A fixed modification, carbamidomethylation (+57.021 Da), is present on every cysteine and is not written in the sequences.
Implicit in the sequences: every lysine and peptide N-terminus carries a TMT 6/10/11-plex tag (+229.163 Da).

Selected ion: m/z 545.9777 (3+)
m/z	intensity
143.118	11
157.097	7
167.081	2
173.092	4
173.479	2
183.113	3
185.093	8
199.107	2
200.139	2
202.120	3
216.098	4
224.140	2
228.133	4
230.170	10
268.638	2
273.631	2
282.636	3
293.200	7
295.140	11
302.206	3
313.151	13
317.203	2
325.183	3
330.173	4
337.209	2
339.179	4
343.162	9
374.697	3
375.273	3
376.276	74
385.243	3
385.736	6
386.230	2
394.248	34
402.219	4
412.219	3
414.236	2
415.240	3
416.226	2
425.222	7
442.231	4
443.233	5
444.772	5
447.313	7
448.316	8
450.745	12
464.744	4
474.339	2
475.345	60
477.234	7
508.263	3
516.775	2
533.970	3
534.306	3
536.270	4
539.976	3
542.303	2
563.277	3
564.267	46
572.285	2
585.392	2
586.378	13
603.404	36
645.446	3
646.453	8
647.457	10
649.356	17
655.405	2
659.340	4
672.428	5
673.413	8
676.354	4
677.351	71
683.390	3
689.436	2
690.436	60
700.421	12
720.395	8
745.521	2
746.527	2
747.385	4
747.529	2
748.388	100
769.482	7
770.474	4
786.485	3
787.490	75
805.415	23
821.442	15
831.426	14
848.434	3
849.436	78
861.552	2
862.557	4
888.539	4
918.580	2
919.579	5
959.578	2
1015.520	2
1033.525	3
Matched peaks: 376.276 y1; 475.345 y2; 603.404 y3; 302.206 y3++; 690.436 y4; 787.490 y5; 394.248 y5++; 888.539 y6; 444.772 y6++; 959.578 y7; 317.203 b1; 477.234 b2; 564.267 b3; 677.351 b4; 748.388 b5; 849.436 b6; 1033.525 b8; 585.392 y3-H2O; 586.378 y3-NH3; 672.428 y4-H2O; 673.413 y4-NH3; 337.209 y4-NH3++; 769.482 y5-H2O; 385.243 y5-H2O++; 385.736 y5-NH3++; 659.340 b4-H2O; 831.426 b6-H2O; 1015.520 b8-H2O; 536.270 a3; 649.356 a4; 720.395 a5; 821.442 a6; 539.976 precursor-H2O+++; 157.097 internal PS-CO; 167.081 internal PS-H2O; 173.092 internal AT; 185.093 internal PS; 199.107 internal TP; 200.139 internal QV-CO; 216.098 internal SQ; 228.133 internal QV; 295.140 internal PSQ-H2O; 313.151 internal PSQ; 412.219 internal PSQV; 230.170 cleaved tag
Rank 1: SCSLATPSQVK 99%
PTMs: only the fixed ones; Formula: C64[13C]8H124N16[15N]2O22S; Mass error: +2.8 ppm; Cleavages seen: 10 of 10; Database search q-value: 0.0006; Precursor neutral mass: 1634.911 Da

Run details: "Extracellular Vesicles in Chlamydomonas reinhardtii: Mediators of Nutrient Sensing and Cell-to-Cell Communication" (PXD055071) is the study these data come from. Sample species: Chlamydomonas reinhardtii. The proteins underwent trypsin digestion. The peptide ions were fragmented by HCD; the mass spectrometer was Orbitrap Fusion.